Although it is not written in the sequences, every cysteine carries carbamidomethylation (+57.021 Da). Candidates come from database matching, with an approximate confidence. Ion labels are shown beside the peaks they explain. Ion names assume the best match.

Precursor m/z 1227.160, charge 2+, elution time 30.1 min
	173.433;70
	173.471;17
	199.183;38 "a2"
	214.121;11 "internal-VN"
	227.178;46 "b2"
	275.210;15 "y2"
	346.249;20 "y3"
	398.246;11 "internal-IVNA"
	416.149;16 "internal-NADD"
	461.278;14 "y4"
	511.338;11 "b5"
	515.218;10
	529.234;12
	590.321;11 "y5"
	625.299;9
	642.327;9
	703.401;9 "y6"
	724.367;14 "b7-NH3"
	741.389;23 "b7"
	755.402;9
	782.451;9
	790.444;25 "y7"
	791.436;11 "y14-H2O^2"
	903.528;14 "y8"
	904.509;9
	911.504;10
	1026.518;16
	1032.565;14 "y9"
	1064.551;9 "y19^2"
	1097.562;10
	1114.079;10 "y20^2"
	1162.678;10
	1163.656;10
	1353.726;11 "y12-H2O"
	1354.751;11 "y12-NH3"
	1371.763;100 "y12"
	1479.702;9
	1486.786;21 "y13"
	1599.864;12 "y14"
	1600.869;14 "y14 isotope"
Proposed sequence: IIVNADDLLDPNKEISLEDAKK (99%)
Chemical formula: C107H181N27O38 | Theoretical neutral mass: 2452.3061 Da | Share of listed intensity explained: 69% | Bond coverage: 15 of 21 | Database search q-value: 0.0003 | From protein: Transcription termination/antitermination protein NusA (nusA, D5RDJ3) | Position in protein: 67-88 | Protein's organism: Fusobacterium nucleatum | Precursor neutral mass: 2452.305 Da | Stretches of unproven order: N4-A5, P11-K13

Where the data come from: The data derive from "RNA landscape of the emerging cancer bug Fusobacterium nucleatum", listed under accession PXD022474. The sample is from Fusobacterium nucleatum subsp. nucleatum ATCC 23726. Sample conditions: strain: ATCC 23726. Protease used: trypsin. Note that the data were acquired on Orbitrap Fusion with HCD fragmentation.